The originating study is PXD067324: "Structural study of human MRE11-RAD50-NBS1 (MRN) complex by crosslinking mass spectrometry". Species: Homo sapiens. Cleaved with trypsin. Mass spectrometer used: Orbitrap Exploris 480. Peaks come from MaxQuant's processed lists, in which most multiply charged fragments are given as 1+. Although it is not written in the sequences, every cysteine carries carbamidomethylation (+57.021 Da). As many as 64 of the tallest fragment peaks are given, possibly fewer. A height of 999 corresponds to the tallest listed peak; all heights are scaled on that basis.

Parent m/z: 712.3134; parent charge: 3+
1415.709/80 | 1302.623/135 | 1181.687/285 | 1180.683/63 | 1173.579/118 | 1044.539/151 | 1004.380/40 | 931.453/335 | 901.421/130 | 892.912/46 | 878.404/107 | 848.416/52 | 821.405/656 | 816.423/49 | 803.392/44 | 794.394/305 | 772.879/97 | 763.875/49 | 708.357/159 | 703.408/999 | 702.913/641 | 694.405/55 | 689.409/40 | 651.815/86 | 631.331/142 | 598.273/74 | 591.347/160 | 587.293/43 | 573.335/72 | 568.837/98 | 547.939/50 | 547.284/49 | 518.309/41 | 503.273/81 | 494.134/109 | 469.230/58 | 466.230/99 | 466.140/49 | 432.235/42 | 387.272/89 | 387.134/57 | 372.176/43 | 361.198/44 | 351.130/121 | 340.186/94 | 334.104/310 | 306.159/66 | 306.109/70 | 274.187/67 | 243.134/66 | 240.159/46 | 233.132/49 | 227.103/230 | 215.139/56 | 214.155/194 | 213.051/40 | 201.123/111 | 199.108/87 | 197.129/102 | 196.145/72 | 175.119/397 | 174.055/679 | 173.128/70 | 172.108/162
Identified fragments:
  175.12 y1
  199.11 internal PE-CO
  215.14 internal EL-CO
  227.10 internal PE
  243.13 internal EL
  306.11 a2
  334.10 b2
  340.19 internal PEL
  361.20 y2
  372.18 internal ELE
  387.13 internal CPE
  432.24 y3
  466.14 a3
  466.23 y7²⁺
  469.23 internal PELE
  494.13 b3
  503.27 y4
  547.94 y13³⁺
  587.29 y9²⁺
  598.27 internal PELEE
  631.33 y5
  651.82 y10²⁺
  708.36 y11²⁺
  763.88 y12-H2O²⁺
  772.88 y12²⁺
  794.39 y6
  821.41 y13²⁺
  892.91 y14-NH3²⁺
  901.42 y14²⁺
  931.45 y7
  1044.54 y8
  1173.58 y9
  1302.62 y10
  1415.71 y11
Hits: {"DW[+31.9898]CPELEELHYQAAWR": 0.90}
Theoretical neutral mass: 2133.9214 Da | Mass error: -1.4 ppm | Explained intensity: 49% | Backbone bonds with an ion: 14 of 15 | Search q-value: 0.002 | From protein: Serine-protein kinase ATM (ATM, Q13315) | Location: 2090-2105 | Taxon: Homo sapiens | Residues the ladder does not order: D1-W2